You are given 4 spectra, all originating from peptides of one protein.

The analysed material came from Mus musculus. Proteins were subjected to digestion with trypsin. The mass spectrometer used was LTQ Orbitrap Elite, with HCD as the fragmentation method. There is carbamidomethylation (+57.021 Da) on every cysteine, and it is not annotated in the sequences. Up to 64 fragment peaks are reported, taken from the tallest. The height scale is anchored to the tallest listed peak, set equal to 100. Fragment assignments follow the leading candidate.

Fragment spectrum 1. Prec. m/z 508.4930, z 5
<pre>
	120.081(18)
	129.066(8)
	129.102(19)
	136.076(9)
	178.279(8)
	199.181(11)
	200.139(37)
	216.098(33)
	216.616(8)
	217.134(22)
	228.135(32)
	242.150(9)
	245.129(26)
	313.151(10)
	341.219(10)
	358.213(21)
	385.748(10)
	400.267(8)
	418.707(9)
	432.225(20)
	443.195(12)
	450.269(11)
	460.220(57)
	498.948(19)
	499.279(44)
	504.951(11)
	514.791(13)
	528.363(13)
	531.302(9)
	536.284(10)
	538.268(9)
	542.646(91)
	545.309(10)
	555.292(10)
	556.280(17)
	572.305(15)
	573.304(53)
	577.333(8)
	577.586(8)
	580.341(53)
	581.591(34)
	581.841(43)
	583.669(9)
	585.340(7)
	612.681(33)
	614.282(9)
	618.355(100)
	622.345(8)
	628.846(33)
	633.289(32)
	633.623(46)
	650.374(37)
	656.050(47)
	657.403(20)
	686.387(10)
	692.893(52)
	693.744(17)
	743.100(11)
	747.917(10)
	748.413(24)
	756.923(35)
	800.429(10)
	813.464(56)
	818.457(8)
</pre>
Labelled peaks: y3 +RPK at 400.267, y4 +K at 528.363, y5 +E at 657.403, y6++ +I at 385.748, y7++ +E at 450.269, y8++ +E at 514.791, y9++ +D at 572.305, y10++ +L at 628.846, y11++ +K at 692.893, y12++ +Q at 756.923, y12+++ at 504.951, y13++ +L at 813.464, y13+++ at 542.646, y14+++ +I at 580.341, y15+++ +N at 618.355, y16+++ +L at 656.050, y17+++ +I at 693.744, b2 +TN at 216.098, b3 +P at 313.151, b4 +F at 460.220, b5 +I at 573.304, b6 +L at 686.387, b7 +N at 800.429, y1-H2O at 129.102, y12-H2O++ at 747.917, y12-NH3++ at 748.413, b4-NH3 at 443.195, b5-H2O at 555.292, b5-NH3 at 556.280, a4 at 432.225, a5 at 545.309, LN-CO internal at 200.139, PF-CO internal at 217.134, LN internal at 228.135, LQ internal at 242.150, PF internal at 245.129, ILN internal at 341.219, PFI internal at 358.213, PFILN internal at 585.340, Imm-F at 120.081
Candidate: TNPFILNILQKLDEEIEKRPK
Confidence in the match: almost certain, 99%

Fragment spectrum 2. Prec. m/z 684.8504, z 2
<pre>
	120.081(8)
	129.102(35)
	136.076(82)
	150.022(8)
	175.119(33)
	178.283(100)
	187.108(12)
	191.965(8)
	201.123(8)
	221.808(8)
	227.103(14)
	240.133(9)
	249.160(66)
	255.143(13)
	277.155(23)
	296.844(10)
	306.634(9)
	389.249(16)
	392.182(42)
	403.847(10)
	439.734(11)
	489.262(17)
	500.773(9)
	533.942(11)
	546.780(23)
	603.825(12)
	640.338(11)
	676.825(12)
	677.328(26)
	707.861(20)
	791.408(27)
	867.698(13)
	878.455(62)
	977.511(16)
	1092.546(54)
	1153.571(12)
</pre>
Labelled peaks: y1 +R at 175.119, y3 +IT at 389.249, y6 +CNK at 791.408, y7 +S at 878.455, y7++ at 439.734, y8 +V at 977.511, y8++ at 489.262, y9 +D at 1092.546, y9++ at 546.780, b2 +YL at 277.155, b3 +D at 392.182, a2 at 249.160, VS internal at 187.108, Imm-Y at 136.076
Candidate: YLDVSCNKITR
Confidence in the match: almost certain, 99%

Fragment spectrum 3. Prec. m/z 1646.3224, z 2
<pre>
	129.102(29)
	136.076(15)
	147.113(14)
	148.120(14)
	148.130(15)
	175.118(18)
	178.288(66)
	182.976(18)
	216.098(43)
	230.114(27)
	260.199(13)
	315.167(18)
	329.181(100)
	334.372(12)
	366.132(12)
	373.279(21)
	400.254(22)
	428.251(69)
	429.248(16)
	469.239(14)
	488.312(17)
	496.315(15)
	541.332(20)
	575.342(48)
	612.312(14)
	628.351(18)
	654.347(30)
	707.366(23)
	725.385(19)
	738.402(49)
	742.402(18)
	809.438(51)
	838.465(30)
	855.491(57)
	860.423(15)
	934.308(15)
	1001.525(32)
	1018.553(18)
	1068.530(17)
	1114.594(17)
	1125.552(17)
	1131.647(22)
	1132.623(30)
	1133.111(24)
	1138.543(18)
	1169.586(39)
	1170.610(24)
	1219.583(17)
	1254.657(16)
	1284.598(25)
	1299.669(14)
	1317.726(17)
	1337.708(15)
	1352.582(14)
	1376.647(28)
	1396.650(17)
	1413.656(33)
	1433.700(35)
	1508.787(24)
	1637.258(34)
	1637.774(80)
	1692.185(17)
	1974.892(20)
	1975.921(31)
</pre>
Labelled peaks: y1 +K at 147.113, y2 +I at 260.199, y3 +L at 373.279, y4 +D at 488.312, y5 +S at 575.342, y6 +Y at 738.402, y7 +A at 809.438, y9 +CV at 1068.530, y10 +T at 1169.586, y11 +D at 1284.598, y12 +E at 1413.656, y17 at 1974.892, b2 +TN at 216.098, b3 +L at 329.181, b4 +V at 428.251, b5 +L at 541.332, b7 +SN at 742.402, b8 +I at 855.491, b9 +Y at 1018.553, b10 +I at 1131.647, b11 +W at 1317.726, y1-H2O at 129.102, y12-NH3 at 1396.650, b7-NH3 at 725.385, b8-NH3 at 838.465, b9-NH3 at 1001.525, b10-NH3 at 1114.594, a4 at 400.254, precursor-NH3++ at 1637.774, LSN internal at 315.167, YSD internal at 366.132, Imm-Y at 136.076
Candidate: TNLVLSNIYIWGNKFDEDTCVAYSDLIK
Confidence in the match: almost certain, 99%

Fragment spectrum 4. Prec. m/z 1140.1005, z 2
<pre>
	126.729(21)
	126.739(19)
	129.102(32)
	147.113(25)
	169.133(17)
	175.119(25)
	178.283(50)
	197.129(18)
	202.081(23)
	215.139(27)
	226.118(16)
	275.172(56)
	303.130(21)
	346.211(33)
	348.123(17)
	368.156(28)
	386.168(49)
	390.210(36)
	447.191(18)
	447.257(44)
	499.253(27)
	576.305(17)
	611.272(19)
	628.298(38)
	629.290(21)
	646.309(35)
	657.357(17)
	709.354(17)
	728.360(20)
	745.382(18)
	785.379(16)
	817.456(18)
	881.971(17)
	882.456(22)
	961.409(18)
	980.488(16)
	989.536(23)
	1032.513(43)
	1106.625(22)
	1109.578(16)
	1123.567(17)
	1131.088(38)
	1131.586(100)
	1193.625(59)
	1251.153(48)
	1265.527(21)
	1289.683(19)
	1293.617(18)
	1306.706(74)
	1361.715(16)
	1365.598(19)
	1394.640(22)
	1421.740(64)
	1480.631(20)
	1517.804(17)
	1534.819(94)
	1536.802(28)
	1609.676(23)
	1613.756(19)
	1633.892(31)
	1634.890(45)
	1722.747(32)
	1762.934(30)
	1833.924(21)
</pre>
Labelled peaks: y1 +K at 147.113, y3 +GA at 275.172, y4 +A at 346.211, y5 +T at 447.257, y6 +E at 576.305, y11 at 1193.625, y12 +L at 1306.706, y13 +D at 1421.740, y14 +L at 1534.819, y15 +V at 1633.892, y15++ at 817.456, y16 +E at 1762.934, y16++ at 881.971, b2 +SN at 202.081, b3 +T at 303.130, b6 +TLE at 646.309, b7 +V at 745.382, y1-H2O at 129.102, y12-NH3 at 1289.683, y14-NH3 at 1517.804, b4-H2O at 386.168, b5-H2O at 499.253, b6-H2O at 628.298, b6-NH3 at 629.290, b7-NH3 at 728.360, precursor-H2O++ at 1131.088, precursor-NH3++ at 1131.586, TL-H2O internal at 197.129, TL internal at 215.139, y15 iso1 at 1634.890
Candidate: SNTTLEVLDLSFNRIETAGAK
Confidence in the match: almost certain, 99%

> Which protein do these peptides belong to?
Leucine-rich repeat-containing protein 34 (Lrrc34, Q9DAM1).

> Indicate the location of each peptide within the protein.
TNPFILNILQKLDEEIEKRPK (19-39), YLDVSCNKITR (249-259), SNTTLEVLDLSFNRIETAGAK (271-291), TNLVLSNIYIWGNKFDEDTCVAYSDLIK (328-355).

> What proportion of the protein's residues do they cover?
They cover 20% of the protein, 81 of its 415 residues.